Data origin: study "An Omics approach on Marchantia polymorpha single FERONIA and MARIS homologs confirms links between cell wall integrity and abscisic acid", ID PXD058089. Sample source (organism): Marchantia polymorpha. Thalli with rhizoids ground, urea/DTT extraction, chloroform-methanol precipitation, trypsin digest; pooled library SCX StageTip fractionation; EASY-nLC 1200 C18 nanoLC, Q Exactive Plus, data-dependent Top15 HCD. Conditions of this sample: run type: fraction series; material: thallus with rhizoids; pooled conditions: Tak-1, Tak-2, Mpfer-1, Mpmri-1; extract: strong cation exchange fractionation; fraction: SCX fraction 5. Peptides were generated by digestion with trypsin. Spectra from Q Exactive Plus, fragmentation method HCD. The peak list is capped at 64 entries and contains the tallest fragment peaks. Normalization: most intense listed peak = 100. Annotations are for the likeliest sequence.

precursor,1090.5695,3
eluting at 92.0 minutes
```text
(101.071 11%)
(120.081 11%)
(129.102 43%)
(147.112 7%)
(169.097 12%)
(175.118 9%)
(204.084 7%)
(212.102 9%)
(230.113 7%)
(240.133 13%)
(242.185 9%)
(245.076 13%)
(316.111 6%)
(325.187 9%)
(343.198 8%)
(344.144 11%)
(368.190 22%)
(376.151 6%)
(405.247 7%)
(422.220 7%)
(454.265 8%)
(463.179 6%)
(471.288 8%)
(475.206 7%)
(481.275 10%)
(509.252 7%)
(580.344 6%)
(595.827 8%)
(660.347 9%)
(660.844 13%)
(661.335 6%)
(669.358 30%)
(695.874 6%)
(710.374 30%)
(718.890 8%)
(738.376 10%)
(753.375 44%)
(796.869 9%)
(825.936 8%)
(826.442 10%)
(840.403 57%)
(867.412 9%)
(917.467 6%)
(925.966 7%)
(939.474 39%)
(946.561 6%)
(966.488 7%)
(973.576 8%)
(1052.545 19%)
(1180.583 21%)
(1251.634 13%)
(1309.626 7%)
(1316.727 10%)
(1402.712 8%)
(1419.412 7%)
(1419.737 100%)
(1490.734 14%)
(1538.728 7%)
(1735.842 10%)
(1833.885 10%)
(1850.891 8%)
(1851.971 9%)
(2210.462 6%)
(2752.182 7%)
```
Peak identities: 1419.737 is y14, 840.403 is y8, 753.375 is y7, 129.102 is y1-H2O, 939.474 is y9, 710.374 is y14(2+), 669.358 is b12(2+), 368.190 is y7-H2O(2+), 1052.545 is y10, 240.133 is int(APA), 245.076 is int(DE), 1251.634 is y12, 660.844 is b12-NH3(2+), 169.097 is int(AP), 120.081 is Imm-F, 101.071 is a1, 344.144 is int(DEV), 481.275 is int(PAAQI), 1833.885 is y18, 826.442 is b15(2+) isotope, 325.187 is b3-H2O, 212.102 is b2-H2O, 242.185 is int(IK), 660.347 is b12-H2O(2+), 471.288 is b4, 718.890 is b13(2+), 343.198 is b3, 454.265 is b4-NH3, 1402.712 is y14-NH3, 825.936 is b15(2+), 595.827 is b11-H2O(2+), 147.112 is y1, 230.113 is b2, 509.252 is y5, 925.966 is b17(2+), 405.247 is int(PPPI), 422.220 is y4, 946.561 is b9, 917.467 is y18(2+), 580.344 is int(PAAQIV), 316.111 is int(DEA), 463.179 is int(AFDE)
Peptide call: QTIKPPPIAFDEVVDEAPAAQIVSPFSTSSK
Estimated confidence: 0.99
Could also be: none in contention
Modified residues: none | Precursor mass error: -0.0 ppm | Matched intensity: 78% | Cleavages seen: 16 of 30 | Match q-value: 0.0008 | Protein match: NIF system FeS cluster assembly NifU C-terminal domain-containing protein (AXG93_3544s1000, A0A176VPP8) | Location: 294-324 | Protein's organism: Marchantia polymorpha | Neutral mass: 3268.687 Da | Residues the ladder does not order: Q1-T2, P5-A9, F10-E12, V14-D15, E16-A17, P18-A19, A20-Q21, P25-F26, T28-S30